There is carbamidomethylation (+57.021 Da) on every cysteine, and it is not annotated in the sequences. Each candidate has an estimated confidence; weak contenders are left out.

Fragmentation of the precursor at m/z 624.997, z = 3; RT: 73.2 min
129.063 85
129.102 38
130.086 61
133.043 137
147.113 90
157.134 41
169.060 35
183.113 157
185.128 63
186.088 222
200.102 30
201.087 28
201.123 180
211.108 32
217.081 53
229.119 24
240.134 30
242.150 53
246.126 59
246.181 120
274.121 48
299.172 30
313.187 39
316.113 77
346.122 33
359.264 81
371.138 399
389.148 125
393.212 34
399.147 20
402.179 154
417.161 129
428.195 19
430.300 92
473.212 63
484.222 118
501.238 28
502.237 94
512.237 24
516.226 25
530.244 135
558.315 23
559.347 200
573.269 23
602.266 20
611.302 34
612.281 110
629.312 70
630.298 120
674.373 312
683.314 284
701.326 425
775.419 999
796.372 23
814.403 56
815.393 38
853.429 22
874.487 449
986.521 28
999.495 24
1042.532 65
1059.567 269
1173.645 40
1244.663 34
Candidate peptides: {"EVCLQALGQVTDEALVK": "secure"}
Calculated mass: 1871.9663 Da; Explained intensity: 86%; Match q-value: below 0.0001; From protein: Leukotriene A-4 hydrolase homolog (SMACR_09169, A0A8S9A0X3); Position in protein: 876-892; Protein's organism: Sordaria macrospora; Neutral mass: 1871.969 Da; Order not fixed by the main ion series: E1-V2, G8-Q9
Peak identities:
129.063 85 ?
129.102 38 y1-H2O
130.086 61 y1-NH3
133.043 137 immonium C(cam)
147.113 90 y1
157.134 41 internal AL-CO
169.060 35 ?
183.113 157 ?
185.128 63 internal AL
186.088 222 internal GQ
200.102 30 internal QA
201.087 28 internal EA
201.123 180 a2
211.108 32 b2-H2O
217.081 53 internal TD
229.119 24 b2
240.134 30 ?
242.150 53 internal LQ
246.126 59 internal CL-CO
246.181 120 y2
274.121 48 internal CL
299.172 30 internal LGQ
313.187 39 internal LQA
316.113 77 internal DEA
346.122 33 internal TDE
359.264 81 y3
371.138 399 b3-H2O
389.148 125 b3
393.212 34 ?
399.147 20 ?
402.179 154 internal CLQ
417.161 129 internal TDEA
428.195 19 ?
430.300 92 y4
473.212 63 ?
484.222 118 b4-H2O
501.238 28 ?
502.237 94 b4
512.237 24 ?
516.226 25 ?
530.244 135 ?
558.315 23 ?
559.347 200 y5
573.269 23 ?
602.266 20 ?
611.302 34 ?
612.281 110 b5-H2O
629.312 70 ?
630.298 120 b5
674.373 312 y6
683.314 284 b6-H2O
701.326 425 b6
775.419 999 y7
796.372 23 ?
814.403 56 b7
815.393 38 ?
853.429 22 b8-H2O
874.487 449 y8
986.521 28 ?
999.495 24 b9
1042.532 65 y10-NH3
1059.567 269 y10
1173.645 40 ?
1244.663 34 ?

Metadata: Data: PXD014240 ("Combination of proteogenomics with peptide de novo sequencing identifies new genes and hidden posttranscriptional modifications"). Species sampled: Sordaria macrospora. Sample details: strain: R19027 (wild type); genotype: wild type; genome: PRJNA391581; material: mycelium; time: 7 days; medium: BMM liquid medium; method: trypsin digestion, pH 8. Protein cleavage by trypsin.